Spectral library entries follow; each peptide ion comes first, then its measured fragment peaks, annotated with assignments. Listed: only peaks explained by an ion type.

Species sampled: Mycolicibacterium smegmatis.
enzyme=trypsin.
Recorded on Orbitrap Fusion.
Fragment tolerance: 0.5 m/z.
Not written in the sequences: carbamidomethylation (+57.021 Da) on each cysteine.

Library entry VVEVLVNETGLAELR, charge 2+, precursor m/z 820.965
{171.2, 58%} <a2>
{175.1, 36%} <y1>
{199.1, 78%} <b2>
{288.2, 31%} <y2>
{328.2, 100%} <b3>
{427.2, 32%} <b4>
{540.3, 13%} <b5>
{658.4, 19%} <y6>
{888.4, 11%} <y8>
{1002.6, 24%} <y9>
{1101.7, 16%} <y10>
Probability correct: 0.99

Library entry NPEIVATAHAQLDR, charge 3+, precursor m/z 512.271
{175.1, 99%} <y1>
{184.1, 15%} <a2>
{195.1, 28%} <b2-NH3>
{212.1, 21%} <b2>
{272.2, 15%} <y2-H2O>
{290.2, 15%} <y2>
{341.2, 20%} <b3>
{370.3, 74%} <y6 2+>
{405.9, 23%} <y7 2+>
{492.0, 76%} <y9 2+>
{531.2, 52%} <y4>
{541.3, 21%} <y10 2+>
{598.1, 22%} <y11 2+>
{602.3, 100%} <y5>
{603.3, 31%} <y5 isotope>
{739.4, 43%} <y6>
{810.4, 21%} <y7>
{911.5, 25%} <y8>
{982.4, 20%} <y9>
Probability correct: 0.99

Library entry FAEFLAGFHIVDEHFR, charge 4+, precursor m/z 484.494
{120.2, 100%} <immonium F>
{175.1, 19%} <y1>
{191.1, 66%} <a2>
{201.1, 27%} <b2-H2O>
{219.1, 40%} <b2>
{230.4, 22%} <y3 2+>
{322.2, 14%} <y2>
{340.4, 8%} <b6 2+>
{348.2, 11%} <b3>
{443.2, 8%} <y11 3+>
{459.3, 26%} <y3>
{460.3, 8%} <y3 isotope>
{526.6, 55%} <y8 2+>
{588.3, 39%} <y4>
{589.3, 7%} <y4 isotope>
{600.5, 7%} <y9 2+>
{629.3, 15%} <y10 2+>
{664.5, 41%} <y11 2+>
{703.3, 33%} <y5>
{704.3, 13%} <y5 isotope>
{802.5, 79%} <y6>
{803.4, 29%} <y6 isotope>
{915.5, 53%} <y7>
{916.5, 36%} <y7 isotope>
{1052.5, 15%} <y8>
Probability correct: 0.99

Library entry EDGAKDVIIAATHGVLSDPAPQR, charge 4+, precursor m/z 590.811
{175.2, 22%} <y1>
{187.1, 33%} <b4 2+>
{217.1, 6%} <a2>
{245.1, 6%} <b2>
{284.8, 29%} <y5 2+>
{303.3, 8%} <y2>
{383.3, 13%} <y3-NH3>
{400.2, 100%} <y3>
{401.2, 18%} <y3 isotope>
{471.3, 18%} <y4>
{568.3, 63%} <y5>
{569.3, 19%} <y5 isotope>
{599.3, 7%} <b6-NH3>
{690.0, 22%} <b14 2+>
{697.3, 13%} <b7-H2O>
{710.6, 14%} <y14 2+>
{715.3, 22%} <b7>
{716.4, 13%} <b7 isotope>
{730.5, 33%} <b15-H2O 2+>
{739.6, 16%} <b15 2+>
{796.1, 8%} <b16 2+>
{810.3, 9%} <b8-H2O>
{828.4, 16%} <b8>
{830.7, 8%} <b17-H2O 2+>
{887.9, 6%} <b18-H2O 2+>
{897.1, 39%} <b18 2+>
Probability correct: 0.99